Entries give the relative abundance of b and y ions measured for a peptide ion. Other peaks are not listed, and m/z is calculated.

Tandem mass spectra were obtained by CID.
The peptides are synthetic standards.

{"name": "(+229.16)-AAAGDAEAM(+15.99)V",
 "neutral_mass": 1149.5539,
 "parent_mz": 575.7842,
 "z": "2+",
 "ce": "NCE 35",
 "msms": [[265.122, 321, "y2"], [336.159, 214, "y3"], [443.282, 71, "b3"], [465.201, 36, "y4"], [536.238, 36, "y5"], [615.330, 107, "b5"], [686.367, 214, "b6"], [815.410, 642, "b7"], [886.447, 999, "b8"], [1033.482, 71, "b9"]]}

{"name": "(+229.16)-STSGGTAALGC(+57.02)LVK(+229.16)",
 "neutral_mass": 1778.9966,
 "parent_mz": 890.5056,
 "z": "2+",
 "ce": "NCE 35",
 "msms": [[317.202, 70, "b1"], [376.276, 699, "y1"], [418.250, 100, "b2"], [475.344, 260, "y2"], [505.282, 130, "b3"], [562.303, 100, "b4"], [588.428, 190, "y3"], [619.325, 150, "b5"], [638.368, 10, "y11^2"], [720.373, 310, "b6"], [732.408, 20, "y13^2"], [748.459, 180, "y4"], [791.410, 480, "b7"], [805.480, 999, "y5"], [862.447, 849, "b8"], [918.564, 480, "y6"], [975.531, 639, "b9"], [989.602, 440, "y7"], [1032.552, 160, "b10"], [1060.639, 320, "y8"], [1161.686, 160, "y9"], [1192.583, 240, "b11"], [1218.708, 150, "y10"], [1275.729, 230, "y11"], [1305.667, 330, "b12"], [1362.761, 220, "y12"], [1404.735, 549, "b13"], [1463.809, 170, "y13"]]}

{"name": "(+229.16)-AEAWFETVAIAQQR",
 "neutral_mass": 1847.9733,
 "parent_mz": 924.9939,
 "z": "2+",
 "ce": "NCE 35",
 "msms": [[301.207, 140, "b1"], [303.178, 30, "y2"], [430.250, 599, "b2"], [431.236, 300, "y3"], [501.287, 599, "b3"], [502.273, 490, "y4"], [615.357, 180, "y5"], [686.394, 360, "y6"], [687.366, 799, "b4"], [710.373, 20, "y12^2"], [774.894, 10, "y13^2"], [785.463, 170, "y7"], [834.435, 310, "b5"], [886.510, 460, "y8"], [963.477, 290, "b6"], [1015.553, 300, "y9"], [1064.525, 130, "b7"], [1162.621, 450, "y10"], [1163.593, 999, "b8"], [1234.631, 180, "b9"], [1347.715, 100, "b10"], [1348.701, 440, "y11"], [1418.752, 40, "b11"], [1419.738, 240, "y12"], [1548.781, 80, "y13"], [1674.869, 40, "b13"]]}

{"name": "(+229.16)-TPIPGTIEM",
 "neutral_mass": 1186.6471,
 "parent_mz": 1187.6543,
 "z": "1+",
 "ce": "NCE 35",
 "msms": [[331.218, 20, "b1"], [428.271, 10, "b2"], [541.355, 749, "b3"], [638.407, 10, "b4"], [647.307, 999, "y6"], [695.429, 50, "b5"], [760.391, 40, "y7"], [796.477, 240, "b6"], [857.444, 380, "y8"], [909.561, 330, "b7"], [1038.603, 639, "b8"]]}

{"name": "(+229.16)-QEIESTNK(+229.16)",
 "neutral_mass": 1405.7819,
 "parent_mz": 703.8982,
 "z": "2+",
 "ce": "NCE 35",
 "msms": [[358.229, 500, "b1"], [376.276, 420, "y1"], [487.271, 999, "b2"], [490.319, 390, "y2"], [591.366, 270, "y3"], [600.355, 579, "b3"], [678.398, 849, "y4"], [729.398, 679, "b4"], [807.441, 709, "y5"], [816.430, 150, "b5"], [917.478, 120, "b6"], [920.525, 719, "y6"], [1031.521, 480, "b7"], [1049.568, 849, "y7"]]}

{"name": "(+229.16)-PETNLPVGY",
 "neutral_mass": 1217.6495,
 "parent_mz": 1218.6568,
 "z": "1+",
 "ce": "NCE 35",
 "msms": [[456.266, 90, "b2"], [557.313, 80, "b3"], [671.356, 619, "b4"], [784.440, 999, "b5"], [881.493, 100, "b6"], [980.561, 310, "b7"], [1037.583, 200, "b8"]]}

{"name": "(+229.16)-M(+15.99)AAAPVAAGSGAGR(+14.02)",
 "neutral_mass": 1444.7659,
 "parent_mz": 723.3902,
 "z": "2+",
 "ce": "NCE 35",
 "msms": [[317.193, 20, "y3"], [330.675, 10, "y8^2"], [374.215, 30, "y4"], [377.206, 120, "b1"], [428.735, 10, "y10^2"], [448.243, 100, "b2"], [461.247, 50, "y5"], [518.268, 80, "y6"], [519.280, 220, "b3"], [589.305, 110, "y7"], [590.317, 490, "b4"], [660.342, 110, "y8"], [687.370, 40, "b5"], [759.411, 20, "y9"], [786.438, 100, "b6"], [856.464, 999, "y10"], [857.475, 470, "b7"], [927.501, 350, "y11"], [928.512, 220, "b8"], [985.534, 20, "b9"], [998.538, 310, "y12"], [1069.575, 380, "y13"], [1072.566, 30, "b10"], [1129.587, 20, "b11"], [1200.624, 40, "b12"], [1257.646, 100, "b13"]]}

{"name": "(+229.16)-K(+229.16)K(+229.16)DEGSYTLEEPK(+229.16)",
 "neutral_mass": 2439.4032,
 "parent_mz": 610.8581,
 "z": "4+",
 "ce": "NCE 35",
 "msms": [[237.168, 60, "y2^2"], [353.909, 20, "b3^3"], [376.276, 50, "y1"], [472.847, 20, "b2^2"], [473.328, 370, "y2"], [499.296, 20, "b7^3"], [530.360, 20, "b3^2"], [532.978, 100, "b8^3"], [570.673, 180, "b9^3"], [602.371, 60, "y3"], [613.687, 20, "b10^3"], [656.701, 999, "b11^3"], [689.052, 10, "b12^3"], [731.414, 50, "y4"], [748.440, 30, "b7^2"], [798.964, 50, "b8^2"], [855.506, 80, "b9^2"], [920.027, 70, "b10^2"], [984.548, 60, "b11^2"]]}

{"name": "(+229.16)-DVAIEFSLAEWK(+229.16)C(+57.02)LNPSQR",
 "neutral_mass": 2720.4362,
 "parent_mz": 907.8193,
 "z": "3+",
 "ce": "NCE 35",
 "msms": [[301.156, 13, "y5^2"], [303.178, 13, "y2"], [345.197, 164, "b1"], [390.210, 25, "y3"], [444.266, 139, "b2"], [487.262, 341, "y4"], [515.303, 266, "b3"], [601.305, 152, "y5"], [616.343, 89, "y8^2"], [628.387, 291, "b4"], [709.382, 619, "y9^2"], [714.389, 76, "y6"], [757.429, 430, "b5"], [773.904, 190, "y10^2"], [809.422, 101, "y11^2"], [865.964, 126, "y12^2"], [874.420, 392, "y7"], [924.519, 177, "b12^2"], [983.014, 417, "y14^2"], [991.530, 101, "b7"], [1004.534, 177, "b13^2"], [1047.536, 316, "y15^2"], [1061.076, 190, "b14^2"], [1104.078, 228, "y16^2"], [1104.614, 177, "b8"], [1118.098, 999, "b15^2"], [1139.596, 430, "y17^2"], [1166.624, 13, "b16^2"], [1175.651, 139, "b9"], [1189.130, 430, "y18^2"], [1210.140, 76, "b17^2"], [1231.678, 63, "y8"], [1274.170, 152, "b18^2"], [1304.694, 202, "b10"], [1417.757, 101, "y9"], [1490.773, 38, "b11"], [1546.800, 76, "y10"], [1617.837, 38, "y11"], [1817.953, 13, "y13"]]}

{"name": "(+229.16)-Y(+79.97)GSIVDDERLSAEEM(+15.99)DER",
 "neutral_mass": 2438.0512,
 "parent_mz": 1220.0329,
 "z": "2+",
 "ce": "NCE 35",
 "msms": [[548.235, 20, "y9^2"], [566.224, 30, "y4"], [617.253, 20, "b3"], [695.266, 60, "y5"], [729.347, 20, "b10^2"], [730.337, 20, "b4"], [748.320, 20, "y12^2"], [772.863, 20, "b11^2"], [805.834, 20, "y13^2"], [824.309, 20, "y6"], [829.406, 70, "b5"], [872.903, 30, "b13^2"], [895.346, 30, "y7"], [911.910, 20, "y15^2"], [937.425, 20, "b14^2"], [944.433, 579, "b6"], [982.378, 50, "y8"], [983.937, 20, "y17^2"], [1059.460, 699, "b7"], [1068.456, 10, "b16^2"], [1095.462, 70, "y9"], [1132.977, 70, "b17^2"], [1188.502, 999, "b8"], [1251.563, 60, "y10"], [1344.603, 100, "b9"], [1380.606, 509, "y11"], [1457.688, 60, "b10"], [1495.633, 300, "y12"], [1610.660, 20, "y13"], [1615.757, 10, "b12"], [1709.728, 20, "y14"], [1744.799, 30, "b13"], [1873.842, 60, "b14"], [1909.844, 10, "y16"], [1966.866, 20, "y17"]]}

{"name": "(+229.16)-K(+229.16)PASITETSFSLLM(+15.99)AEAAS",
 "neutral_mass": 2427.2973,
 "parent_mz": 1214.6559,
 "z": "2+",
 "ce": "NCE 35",
 "msms": [[587.428, 140, "b1"], [687.406, 20, "b9^2"], [708.323, 20, "y7"], [755.518, 30, "b3"], [760.940, 20, "b10^2"], [804.456, 100, "b11^2"], [842.550, 20, "b4"], [860.998, 110, "b12^2"], [908.439, 20, "y9"], [917.540, 330, "b13^2"], [955.634, 60, "b5"], [991.058, 380, "b14^2"], [1026.576, 310, "b15^2"], [1056.682, 40, "b6"], [1091.098, 729, "b16^2"], [1126.616, 879, "b17^2"], [1162.135, 999, "b18^2"], [1185.724, 80, "b7"], [1286.772, 60, "b8"], [1373.804, 40, "b9"], [1520.872, 80, "b10"], [1607.905, 40, "b11"], [1720.989, 60, "b12"], [1834.073, 70, "b13"], [1841.884, 20, "y18"]]}

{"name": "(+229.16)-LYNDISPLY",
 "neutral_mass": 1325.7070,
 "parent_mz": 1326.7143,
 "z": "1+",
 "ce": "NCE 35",
 "msms": [[506.318, 50, "b2"], [592.334, 10, "y5"], [620.361, 70, "b3"], [735.387, 999, "b4"], [848.472, 509, "b5"], [935.504, 929, "b6"], [1032.556, 40, "b7"], [1145.640, 430, "b8"]]}

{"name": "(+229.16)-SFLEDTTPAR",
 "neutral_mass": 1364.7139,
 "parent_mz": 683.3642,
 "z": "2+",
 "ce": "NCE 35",
 "msms": [[317.202, 60, "b1"], [343.209, 40, "y3"], [444.257, 30, "y4"], [464.271, 80, "b2"], [545.304, 949, "y5"], [577.355, 100, "b3"], [660.331, 160, "y6"], [706.397, 150, "b4"], [789.374, 70, "y7"], [821.424, 999, "b5"], [902.458, 60, "y8"], [922.472, 60, "b6"], [1023.520, 140, "b7"], [1049.526, 80, "y9"], [1191.609, 60, "b9"]]}